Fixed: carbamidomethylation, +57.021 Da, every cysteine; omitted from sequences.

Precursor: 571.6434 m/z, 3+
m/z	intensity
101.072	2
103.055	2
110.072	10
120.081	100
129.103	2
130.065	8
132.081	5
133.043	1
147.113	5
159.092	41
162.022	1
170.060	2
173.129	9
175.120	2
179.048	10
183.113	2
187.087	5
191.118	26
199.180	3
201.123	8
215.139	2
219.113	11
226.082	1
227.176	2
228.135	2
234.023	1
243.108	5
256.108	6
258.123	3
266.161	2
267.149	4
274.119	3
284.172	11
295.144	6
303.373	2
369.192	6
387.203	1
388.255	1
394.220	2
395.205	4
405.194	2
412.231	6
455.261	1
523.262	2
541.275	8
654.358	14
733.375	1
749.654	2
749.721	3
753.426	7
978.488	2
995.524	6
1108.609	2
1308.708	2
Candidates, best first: {"FAWSLLNQVIEQHK": "secure, 99%"}
Elemental formula: C80H121N21O21 | Explained intensity: 84% | Backbone bonds with an ion: 10 of 13 | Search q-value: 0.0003 | Measured neutral mass: 1711.908 Da | Order not fixed by the main ion series: F1-A2, S4-L5, N7-Q8
Peaks accounted for: y1 = 147.113, y2 = 284.172, y3 = 412.231, y4 = 541.275, y5 = 654.358, y6 = 753.426, y8 = 995.524, y9 = 1108.609, b2 = 219.113, b3 = 405.194, y1-H2O = 129.103, y2-H2O = 266.161, y2-NH3 = 267.149, y3-H2O = 394.220, y3-NH3 = 395.205, y4-H2O = 523.262, a2 = 191.118, internal SL-CO = 173.129, internal SL-H2O = 183.113, internal LL-CO = 199.180, internal SL = 201.123, internal LL = 227.176, internal LN = 228.135, internal NQ = 243.108, internal WS-H2O = 256.108, internal AW = 258.123, internal WS = 274.119, internal WSL-H2O = 369.192, internal WSL = 387.203, internal LNQV = 455.261, immonium Q = 101.072, immonium H = 110.072, immonium F = 120.081, immonium W = 159.092

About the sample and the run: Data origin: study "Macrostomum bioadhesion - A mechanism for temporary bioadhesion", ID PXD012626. organism=Macrostomum lignano. Recorded for this sample: strain: DV1; material: tail tissue; extract: deglycosylated. For digestion, trypsin was used. The peptide ions were fragmented by HCD; the mass spectrometer was Q Exactive.